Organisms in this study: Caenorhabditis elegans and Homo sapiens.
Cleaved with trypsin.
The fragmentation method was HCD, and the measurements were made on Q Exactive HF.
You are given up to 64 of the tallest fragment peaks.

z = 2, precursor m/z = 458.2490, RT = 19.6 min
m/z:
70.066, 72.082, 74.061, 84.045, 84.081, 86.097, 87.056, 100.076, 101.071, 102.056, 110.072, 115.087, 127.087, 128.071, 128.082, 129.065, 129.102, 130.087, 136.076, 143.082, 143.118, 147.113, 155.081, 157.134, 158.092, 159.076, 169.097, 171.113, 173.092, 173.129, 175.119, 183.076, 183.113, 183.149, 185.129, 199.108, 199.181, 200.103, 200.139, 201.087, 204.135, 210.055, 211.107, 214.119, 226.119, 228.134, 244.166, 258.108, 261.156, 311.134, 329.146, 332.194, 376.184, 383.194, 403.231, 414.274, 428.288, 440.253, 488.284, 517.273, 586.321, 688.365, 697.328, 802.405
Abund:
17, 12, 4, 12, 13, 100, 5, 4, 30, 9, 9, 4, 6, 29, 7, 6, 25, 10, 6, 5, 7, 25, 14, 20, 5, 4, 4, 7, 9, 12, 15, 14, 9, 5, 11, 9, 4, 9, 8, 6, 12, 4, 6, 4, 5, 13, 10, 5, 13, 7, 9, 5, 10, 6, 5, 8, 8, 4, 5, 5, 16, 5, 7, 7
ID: IADAAAAANK - 0.95
Modified residues: none
Formula: C38H66N12O14
Monoisotopic mass: 914.4821 Da
Protein's organism: Caenorhabditis elegans
Neutral mass: 914.483 Da
Identified fragments:
84.081,K-NH3 immonium
86.097,L/I immonium
87.056,N immonium
129.102,y_1-H2O
130.087,y_1-NH3
147.113,y_1
157.134,a_2
185.129,b_2
214.119,int(AAA)
258.108,int(ADA)
261.156,y_2
329.146,int(ADAA)
332.194,y_3
403.231,y_4
802.405,y_9